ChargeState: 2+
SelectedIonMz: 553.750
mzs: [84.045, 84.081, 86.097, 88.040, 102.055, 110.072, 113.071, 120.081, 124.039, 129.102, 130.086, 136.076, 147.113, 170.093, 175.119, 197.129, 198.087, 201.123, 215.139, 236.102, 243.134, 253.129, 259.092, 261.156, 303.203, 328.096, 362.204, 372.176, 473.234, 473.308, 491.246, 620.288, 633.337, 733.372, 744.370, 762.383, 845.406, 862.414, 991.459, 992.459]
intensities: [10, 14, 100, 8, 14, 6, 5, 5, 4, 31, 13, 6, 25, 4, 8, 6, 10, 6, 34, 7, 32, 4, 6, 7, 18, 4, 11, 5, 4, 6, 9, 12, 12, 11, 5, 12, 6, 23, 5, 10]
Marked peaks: 147.113 [y1] | 303.203 [y3] | 473.308 [y5] | 633.337 [y6] | 762.383 [y7] | 198.087 [b2] | 129.102 [y1-H2O] | 130.086 [y1-NH3] | 744.370 [y7-H2O] | 328.096 [b3-NH3] | 113.071 [a1] | 170.093 [a2] | 84.045 [immonium E-H2O] | 84.081 [immonium K-NH3] | 86.097 [immonium L/I] | 102.055 [immonium E]
First choice: (+26.02)-NGM(+15.99)EC(+57.02)GIGVK
Confidence: 75%
Measured neutral mass: 1105.485 Da

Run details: Proteolysis was carried out with trypsin. The instrument used was Q Exactive. The software merged each recognised isotope cluster into one peak at charge 1.